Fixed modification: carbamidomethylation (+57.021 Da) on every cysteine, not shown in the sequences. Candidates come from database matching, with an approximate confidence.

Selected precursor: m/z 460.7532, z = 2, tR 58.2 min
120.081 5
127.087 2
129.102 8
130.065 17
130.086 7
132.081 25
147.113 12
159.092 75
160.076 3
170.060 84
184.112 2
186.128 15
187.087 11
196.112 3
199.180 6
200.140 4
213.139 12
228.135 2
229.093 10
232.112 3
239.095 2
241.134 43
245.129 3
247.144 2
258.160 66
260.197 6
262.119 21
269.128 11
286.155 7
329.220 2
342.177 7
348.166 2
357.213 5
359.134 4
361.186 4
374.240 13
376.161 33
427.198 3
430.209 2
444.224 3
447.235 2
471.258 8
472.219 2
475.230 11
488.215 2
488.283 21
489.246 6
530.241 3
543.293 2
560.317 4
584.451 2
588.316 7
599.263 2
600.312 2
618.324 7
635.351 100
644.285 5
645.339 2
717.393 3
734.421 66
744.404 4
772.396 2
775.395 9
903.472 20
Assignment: WVFNNIK (prob. 99%)
Molecular formula: C45H65N11O10
Monoisotopic mass: 919.4916 Da
Precursor mass error: +0.3 ppm
Bonds covered: 6 of 6
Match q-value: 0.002
From protein: Venom carboxylesterase-6 (B2D0J5)
Residues: 191-197
Organism: Apis mellifera
Observed mass: 919.492 Da
Stretches of unproven order: none
Peak assignments: 120.081 (imm(F)); 129.102 (y1-H2O); 130.086 (y1-NH3); 147.113 (y1); 159.092 (imm(W)); 200.140 (internal NI-CO); 228.135 (internal NI); 229.093 (internal NN); 247.144 (internal VF); 258.160 (a2); 260.197 (y2); 262.119 (internal FN); 286.155 (b2); 342.177 (internal NNI); 357.213 (y3-NH3); 361.186 (internal VFN); 374.240 (y3); 376.161 (internal FNN); 471.258 (y4-NH3); 475.230 (internal VFNN); 488.283 (y4); 489.246 (internal FNNI); 530.241 (b4-NH3); 618.324 (y5-NH3); 635.351 (y5); 644.285 (b5-NH3); 717.393 (y6-NH3); 734.421 (y6)

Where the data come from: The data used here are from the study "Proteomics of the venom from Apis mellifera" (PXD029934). Species: Apis mellifera. Experimental condition: material: crude venom. Digest: trypsin. The measurements were made on Q Exactive HF-X.